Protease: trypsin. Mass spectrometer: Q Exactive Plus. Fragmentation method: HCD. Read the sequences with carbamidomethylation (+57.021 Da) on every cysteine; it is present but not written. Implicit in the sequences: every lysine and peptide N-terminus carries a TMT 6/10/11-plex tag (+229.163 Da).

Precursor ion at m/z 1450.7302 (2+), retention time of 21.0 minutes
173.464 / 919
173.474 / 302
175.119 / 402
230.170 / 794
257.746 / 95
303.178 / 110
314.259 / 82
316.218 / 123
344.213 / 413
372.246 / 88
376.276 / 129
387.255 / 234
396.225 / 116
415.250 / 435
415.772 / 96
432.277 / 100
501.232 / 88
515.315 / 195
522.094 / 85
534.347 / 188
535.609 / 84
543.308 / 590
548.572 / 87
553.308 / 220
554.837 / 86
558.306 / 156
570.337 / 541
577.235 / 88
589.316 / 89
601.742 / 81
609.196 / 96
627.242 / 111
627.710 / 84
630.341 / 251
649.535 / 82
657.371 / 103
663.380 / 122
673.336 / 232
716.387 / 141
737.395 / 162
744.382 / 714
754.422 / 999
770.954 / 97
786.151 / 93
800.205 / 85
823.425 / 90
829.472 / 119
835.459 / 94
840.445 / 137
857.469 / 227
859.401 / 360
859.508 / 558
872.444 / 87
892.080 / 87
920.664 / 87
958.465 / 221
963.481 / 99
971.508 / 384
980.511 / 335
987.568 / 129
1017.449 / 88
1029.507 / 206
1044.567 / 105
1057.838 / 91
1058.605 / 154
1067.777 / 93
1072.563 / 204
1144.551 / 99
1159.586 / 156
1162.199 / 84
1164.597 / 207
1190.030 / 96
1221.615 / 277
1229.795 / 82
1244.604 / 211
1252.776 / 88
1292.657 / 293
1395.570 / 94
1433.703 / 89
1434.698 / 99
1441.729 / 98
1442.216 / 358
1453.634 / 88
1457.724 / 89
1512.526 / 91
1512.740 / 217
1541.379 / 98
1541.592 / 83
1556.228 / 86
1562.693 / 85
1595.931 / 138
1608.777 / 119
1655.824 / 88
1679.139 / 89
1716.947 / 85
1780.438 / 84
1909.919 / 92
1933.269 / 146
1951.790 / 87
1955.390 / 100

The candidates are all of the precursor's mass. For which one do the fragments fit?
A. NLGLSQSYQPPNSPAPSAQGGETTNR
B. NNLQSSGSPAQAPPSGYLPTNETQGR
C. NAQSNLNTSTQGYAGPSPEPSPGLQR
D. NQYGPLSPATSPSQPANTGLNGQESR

Chosen: C (NAQSNLNTSTQGYAGPSPEPSPGLQR). b and y ions with a match: 2 for A, 2 for B, 20 for C and 2 for D.

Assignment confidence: 90%
Identified fragments:
y1	175.119
tag ion	230.170
y2	303.178
a1	316.218
b1	344.213
a2	387.255
internal PGLQ	396.225
b2	415.250
a3	515.315
b3	543.308
y5-NH3	553.308
y5	570.337
b4	630.341
y6	657.371
a5	716.387
y7-NH3	737.395
b5	744.382
y7	754.422
a6	829.472
b6-NH3	840.445
b6	857.469
y9-NH3	963.481
b7	971.508
y9	980.511
a8	1044.567
b8	1072.563
b9	1159.586
y11	1164.597
y12	1221.615
y13	1292.657
precursor-H2O 2+	1441.729
precursor-NH3 2+	1442.216
y15	1512.740
b13	1608.777